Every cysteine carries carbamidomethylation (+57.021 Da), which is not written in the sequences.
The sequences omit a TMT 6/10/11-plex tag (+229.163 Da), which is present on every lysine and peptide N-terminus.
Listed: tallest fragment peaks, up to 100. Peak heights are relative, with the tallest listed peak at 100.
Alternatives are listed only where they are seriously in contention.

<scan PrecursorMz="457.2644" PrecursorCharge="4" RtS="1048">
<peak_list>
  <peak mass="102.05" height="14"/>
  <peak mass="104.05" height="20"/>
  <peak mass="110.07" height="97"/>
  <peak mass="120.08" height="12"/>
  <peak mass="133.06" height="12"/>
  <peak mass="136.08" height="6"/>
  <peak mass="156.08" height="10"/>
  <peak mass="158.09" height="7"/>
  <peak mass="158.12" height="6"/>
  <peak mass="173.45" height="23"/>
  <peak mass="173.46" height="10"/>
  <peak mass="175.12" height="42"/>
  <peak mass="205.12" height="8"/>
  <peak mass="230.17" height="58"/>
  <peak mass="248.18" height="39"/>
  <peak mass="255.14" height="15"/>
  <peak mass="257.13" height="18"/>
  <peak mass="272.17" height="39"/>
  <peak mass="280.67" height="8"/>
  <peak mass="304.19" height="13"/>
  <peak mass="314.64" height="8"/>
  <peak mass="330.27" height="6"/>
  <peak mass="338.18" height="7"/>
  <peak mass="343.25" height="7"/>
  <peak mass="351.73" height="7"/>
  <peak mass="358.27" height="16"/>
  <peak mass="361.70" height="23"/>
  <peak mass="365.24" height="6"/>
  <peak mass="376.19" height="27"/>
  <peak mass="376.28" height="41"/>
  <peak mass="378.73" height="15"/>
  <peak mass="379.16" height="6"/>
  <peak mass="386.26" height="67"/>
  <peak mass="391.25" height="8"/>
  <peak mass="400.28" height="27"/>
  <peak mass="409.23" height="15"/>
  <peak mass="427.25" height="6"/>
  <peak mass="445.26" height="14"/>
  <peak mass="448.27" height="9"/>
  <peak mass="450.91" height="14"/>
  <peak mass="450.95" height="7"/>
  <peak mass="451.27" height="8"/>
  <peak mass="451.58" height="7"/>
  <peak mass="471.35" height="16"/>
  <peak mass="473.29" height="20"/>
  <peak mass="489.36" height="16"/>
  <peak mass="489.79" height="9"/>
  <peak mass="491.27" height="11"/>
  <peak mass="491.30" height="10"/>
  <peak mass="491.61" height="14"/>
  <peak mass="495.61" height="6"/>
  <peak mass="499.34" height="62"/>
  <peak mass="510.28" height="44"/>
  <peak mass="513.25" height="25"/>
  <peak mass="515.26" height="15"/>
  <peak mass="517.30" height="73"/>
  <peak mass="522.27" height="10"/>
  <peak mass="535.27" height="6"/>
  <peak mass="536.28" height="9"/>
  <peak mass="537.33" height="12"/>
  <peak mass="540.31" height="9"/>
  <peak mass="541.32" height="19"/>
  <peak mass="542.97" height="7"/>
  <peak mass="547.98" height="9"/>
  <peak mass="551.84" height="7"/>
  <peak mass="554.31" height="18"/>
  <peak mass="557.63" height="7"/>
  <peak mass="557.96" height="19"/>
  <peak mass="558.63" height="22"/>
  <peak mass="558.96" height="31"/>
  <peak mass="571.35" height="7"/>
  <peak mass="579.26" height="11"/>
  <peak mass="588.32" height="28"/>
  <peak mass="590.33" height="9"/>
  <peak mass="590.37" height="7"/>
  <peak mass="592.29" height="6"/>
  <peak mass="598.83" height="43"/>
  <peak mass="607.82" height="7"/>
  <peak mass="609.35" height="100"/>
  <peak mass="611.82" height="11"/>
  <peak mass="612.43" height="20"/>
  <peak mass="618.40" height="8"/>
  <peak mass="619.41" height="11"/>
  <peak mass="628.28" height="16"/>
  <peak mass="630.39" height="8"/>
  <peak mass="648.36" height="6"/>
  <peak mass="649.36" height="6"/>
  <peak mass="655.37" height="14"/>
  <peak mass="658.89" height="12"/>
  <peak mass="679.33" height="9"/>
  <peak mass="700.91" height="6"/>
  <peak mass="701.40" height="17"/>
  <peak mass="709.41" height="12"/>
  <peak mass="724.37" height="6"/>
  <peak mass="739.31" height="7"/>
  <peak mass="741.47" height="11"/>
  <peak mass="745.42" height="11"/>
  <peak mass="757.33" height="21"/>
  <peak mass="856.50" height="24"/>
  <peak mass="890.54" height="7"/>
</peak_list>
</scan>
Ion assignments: 175.12 is y1 +R, 272.17 is y2 +P, 409.23 is y3 +H, 205.12 is y3++, 510.28 is y4 +T, 609.35 is y5 +V, 724.37 is y6 +D, 541.32 is y7++ +K, 598.83 is y8++ +N(+0.98), 655.37 is y9++ +I, 386.26 is b2 +GV, 517.30 is b3 +M, 630.39 is b4 +I, 745.42 is b5 +N(+0.98), 551.84 is b6++ +K, 658.89 is b8++ +DV, 709.41 is b9++ +T, 158.09 is y1-NH3, 255.14 is y2-NH3, 590.33 is y8-NH3++, 358.27 is a2, 338.18 is int VTH, 588.32 is int N(+0.98)KD, 701.40 is int IN(+0.98)KD, 104.05 is Imm-M, 110.07 is Imm-H, 230.17 is intact tag
Assignment: GVMIN(+0.98)KDVTHPR, very strong, 99%
Modified residues: deamidation on N5 | Molecular formula: C74[13C]8H138N20[15N]2O22S | Calculated monoisotopic mass: 1825.0286 Da | Share of listed intensity explained: 45% | From protein: T-complex protein 1 subunit gamma (CCT3, P49368) | Organism: Homo sapiens | Stretches of unproven order: G1-V2

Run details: Species: Homo sapiens. Experimental condition: material: sperm from semen; clinical group: normal. Digested with trypsin. Fragmentation by HCD; spectra measured on Orbitrap Fusion.